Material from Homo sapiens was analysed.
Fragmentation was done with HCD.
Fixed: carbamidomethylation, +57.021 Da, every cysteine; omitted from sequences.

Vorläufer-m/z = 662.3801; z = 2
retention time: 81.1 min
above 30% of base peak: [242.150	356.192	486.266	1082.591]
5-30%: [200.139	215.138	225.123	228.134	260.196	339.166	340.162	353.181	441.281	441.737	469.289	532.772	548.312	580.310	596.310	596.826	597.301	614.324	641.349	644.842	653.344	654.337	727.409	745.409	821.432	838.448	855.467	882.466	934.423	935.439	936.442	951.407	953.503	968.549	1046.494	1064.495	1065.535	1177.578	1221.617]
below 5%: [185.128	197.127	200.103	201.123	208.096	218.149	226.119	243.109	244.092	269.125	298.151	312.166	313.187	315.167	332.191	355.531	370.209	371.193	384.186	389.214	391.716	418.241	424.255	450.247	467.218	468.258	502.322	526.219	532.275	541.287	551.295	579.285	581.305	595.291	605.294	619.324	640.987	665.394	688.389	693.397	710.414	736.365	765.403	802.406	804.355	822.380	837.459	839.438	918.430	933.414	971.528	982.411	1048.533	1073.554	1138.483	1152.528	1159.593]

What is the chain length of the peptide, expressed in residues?
It contains 12 residues.

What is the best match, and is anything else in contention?
LQNLQLQPGNAK
Estimated confidence: 0.90

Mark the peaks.
486.266 (y(5)+) | 1082.591 (y(10)+) | 356.192 (b(3)+) | 242.150 (b(2)+) | 727.409 (y(7)+) | 855.467 (y(8)+) | 597.301 (y(6)-NH3+) | 225.123 (b(2)-NH3+) | 968.549 (y(9)+) | 838.448 (y(8)-NH3+) | 580.310 (b(5)-NH3+) | 228.134 (int. NL) | 614.324 (y(6)+) | 339.166 (b(3)-NH3+) | 200.139 (y(2)-H2O+) | 340.162 (int. PGNA) | 218.149 (y(2)+) | 389.214 (y(4)+) | 332.191 (y(3)+) | 693.397 (b(6)-NH3+) | 243.109 (int. QN) | 269.125 (int. PGN) | 710.414 (b(6)+) | 315.167 (y(3)-NH3+) | 370.209 (int. QLQ) | 226.119 (int. QP) | 201.123 (y(2)-NH3+)

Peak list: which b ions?
b2, b3 and b6.

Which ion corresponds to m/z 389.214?
That peak, m/z 389.214, is y(4)+: the last 4 residues (GNAK), charge 1+.

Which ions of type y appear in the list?
y2, y3, y4, y5, y6, y7, y8, y9 and y10.

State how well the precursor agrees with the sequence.
From the calculated m/z, 662.3726, an error of +11.3 ppm follows.